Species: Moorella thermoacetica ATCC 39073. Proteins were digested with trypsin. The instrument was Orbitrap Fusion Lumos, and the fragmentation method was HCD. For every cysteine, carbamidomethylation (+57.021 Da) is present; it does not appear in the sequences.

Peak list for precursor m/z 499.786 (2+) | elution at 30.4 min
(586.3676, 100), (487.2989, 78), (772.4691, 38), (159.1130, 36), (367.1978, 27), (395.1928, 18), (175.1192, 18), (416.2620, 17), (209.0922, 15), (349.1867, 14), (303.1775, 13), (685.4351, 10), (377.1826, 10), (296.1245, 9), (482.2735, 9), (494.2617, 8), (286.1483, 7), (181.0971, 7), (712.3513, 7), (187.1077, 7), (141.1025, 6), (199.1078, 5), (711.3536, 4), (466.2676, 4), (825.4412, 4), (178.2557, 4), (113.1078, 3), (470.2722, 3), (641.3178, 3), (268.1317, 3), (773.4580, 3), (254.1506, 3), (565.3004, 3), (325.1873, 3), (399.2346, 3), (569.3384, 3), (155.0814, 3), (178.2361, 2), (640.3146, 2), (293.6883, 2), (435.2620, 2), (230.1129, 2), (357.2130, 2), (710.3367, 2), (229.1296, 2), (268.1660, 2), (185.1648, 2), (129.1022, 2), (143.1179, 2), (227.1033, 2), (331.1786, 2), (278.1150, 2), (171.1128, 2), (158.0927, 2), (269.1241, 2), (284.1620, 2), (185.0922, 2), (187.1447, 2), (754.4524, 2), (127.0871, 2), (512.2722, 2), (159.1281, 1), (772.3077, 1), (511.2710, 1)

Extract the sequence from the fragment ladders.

Charge 2+ and m/z 499.786 put the neutral mass of the precursor at 997.557 Da.

y ions read from the C-terminal end; the starting point is water plus a proton (19.018):
y1 175.1192: +156.1014 = R
y2 303.1775: +128.0583 = Q
y3 416.2620: +113.0845 = L/I
y4 487.2989: +71.0369 = A
y5 586.3676: +99.0687 = V
y6 685.4351: +99.0675 = V
y7 772.4691: +87.0340 = S
Whole peptide (MH+) minus the last y ion: 226.10 = a gap (could be E + P, in either order)

Start at 1.007 (a proton) and follow the b series from the N-terminus:
b2 227.1033: +226.0960 = a gap (could be E + P, in either order)
b ion 512.2722: +285.1689 = a gap that this step does not resolve

What the steps support is [gap 226.0960]SVVALQR; they leave the rest open. Any L could be I.

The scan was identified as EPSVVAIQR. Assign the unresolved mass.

EP accounts for the 226.0960 gap (calc. 226.095).
Its calculated mass is 997.556 Da, and the precursor gives 997.557.

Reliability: 0.99
Peak annotations:
586.3676: y5
487.2989: y4
772.4691: y7
159.1130: int. SV-28
395.1928: b4-18
175.1192: y1
416.2620: y3
209.0922: b2-18
303.1775: y2
685.4351: y6
296.1245: b3-18
494.2617: b5-18
286.1483: y2-17
187.1077: int. SV
199.1078: a2
470.2722: y4-17
565.3004: b6-18
399.2346: y3-17
569.3384: y5-17
293.6883: y5^2
435.2620: y8^2
357.2130: int. SVVA
143.1179: int. VA-28
227.1033: b2
171.1128: int. VA
158.0927: y1-17
284.1620: int. PSV
185.0922: int. PS
754.4524: y7-18
512.2722: b5